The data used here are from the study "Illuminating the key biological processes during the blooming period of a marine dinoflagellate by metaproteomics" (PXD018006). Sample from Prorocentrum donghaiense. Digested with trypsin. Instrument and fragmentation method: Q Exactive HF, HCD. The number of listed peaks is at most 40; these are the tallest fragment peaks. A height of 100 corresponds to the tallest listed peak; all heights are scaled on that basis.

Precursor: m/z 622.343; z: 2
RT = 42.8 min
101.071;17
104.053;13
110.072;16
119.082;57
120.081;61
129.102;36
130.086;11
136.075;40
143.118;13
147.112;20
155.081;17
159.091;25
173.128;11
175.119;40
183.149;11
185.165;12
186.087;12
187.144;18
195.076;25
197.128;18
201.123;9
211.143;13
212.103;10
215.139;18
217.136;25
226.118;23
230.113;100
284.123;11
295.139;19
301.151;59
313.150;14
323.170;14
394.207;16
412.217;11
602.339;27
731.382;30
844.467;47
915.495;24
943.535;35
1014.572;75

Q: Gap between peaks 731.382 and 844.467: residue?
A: They sit 113.085 apart, and that matches leucine or isoleucine (L/I) (residue mass 113.084).

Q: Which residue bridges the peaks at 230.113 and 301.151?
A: The interval measures 71.038 and matches alanine (A), residue mass 71.037.

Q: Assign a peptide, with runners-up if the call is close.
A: TQAVLEWLQR, confident

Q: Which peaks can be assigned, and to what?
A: 101.071 (immonium Q), 159.091 (immonium W), 175.119 (y1), 212.103 (b2-H2O), 230.113 (b2), 284.123 (b3-NH3), 301.151 (b3), 602.339 (y4), 731.382 (y5), 844.467 (y6), 943.535 (y7), 1014.572 (y8)

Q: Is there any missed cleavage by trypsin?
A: It has none.

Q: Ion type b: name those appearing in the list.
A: b2 and b3.

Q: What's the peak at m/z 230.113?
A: What appears at m/z 230.113 is b2, namely the first 2 residues (TQ), charge 1+.

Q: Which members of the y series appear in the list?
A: y1, y4, y5, y6, y7 and y8.